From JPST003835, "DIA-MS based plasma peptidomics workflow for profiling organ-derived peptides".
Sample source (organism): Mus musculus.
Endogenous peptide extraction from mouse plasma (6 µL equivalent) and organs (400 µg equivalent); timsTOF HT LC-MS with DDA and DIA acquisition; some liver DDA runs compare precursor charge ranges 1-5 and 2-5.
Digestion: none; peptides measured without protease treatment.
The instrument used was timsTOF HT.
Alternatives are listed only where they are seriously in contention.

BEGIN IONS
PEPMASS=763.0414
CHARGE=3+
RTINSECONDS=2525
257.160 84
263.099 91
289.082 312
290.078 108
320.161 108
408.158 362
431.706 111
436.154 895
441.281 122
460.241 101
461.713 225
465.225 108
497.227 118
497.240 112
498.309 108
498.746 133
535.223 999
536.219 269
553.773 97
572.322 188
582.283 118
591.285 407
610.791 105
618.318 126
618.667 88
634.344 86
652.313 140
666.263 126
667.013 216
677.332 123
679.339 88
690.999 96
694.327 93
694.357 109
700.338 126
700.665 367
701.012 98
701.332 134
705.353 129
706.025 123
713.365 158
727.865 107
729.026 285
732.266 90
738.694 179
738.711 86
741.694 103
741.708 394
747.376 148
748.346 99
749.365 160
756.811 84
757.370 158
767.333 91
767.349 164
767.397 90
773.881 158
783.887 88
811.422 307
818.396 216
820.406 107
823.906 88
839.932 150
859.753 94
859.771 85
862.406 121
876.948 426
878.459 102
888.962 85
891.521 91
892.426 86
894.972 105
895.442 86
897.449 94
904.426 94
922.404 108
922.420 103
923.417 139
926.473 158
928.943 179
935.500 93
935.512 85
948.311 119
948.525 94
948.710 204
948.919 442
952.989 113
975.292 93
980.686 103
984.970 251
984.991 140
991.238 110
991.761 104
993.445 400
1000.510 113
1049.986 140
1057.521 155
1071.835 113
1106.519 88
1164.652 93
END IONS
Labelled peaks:
535.223: b4
436.154: b3
876.948: y17++
591.285: y12++
993.445: b8
741.708: parent-CH4SO+++
408.158: a3
289.082: b2
811.422: y16++
461.713: b7++
818.396: b15++
667.013: y19+++
767.349: y7
926.473: y18++
757.370: parent-NH3+++
1057.521: y20++
747.376: y15++
1049.986: b19++
652.313: y6
498.746: y9++
705.353: y20+++
666.263: b5
441.281: internal KQAL
497.227: b8++
582.283: b10++
610.791: b11++
922.420: b7
553.773: b9++
1106.519: b9
895.442: y8
257.160: internal KQ
Leading candidate: (+42.01)-MDFVMKQALGGATKDMGKM(+15.99)LG (low, 60%) or (+42.01)-MDFVMKQALGGATKDM(+15.99)GKMLG (low, 40%)
Observed mass: 2286.102 Da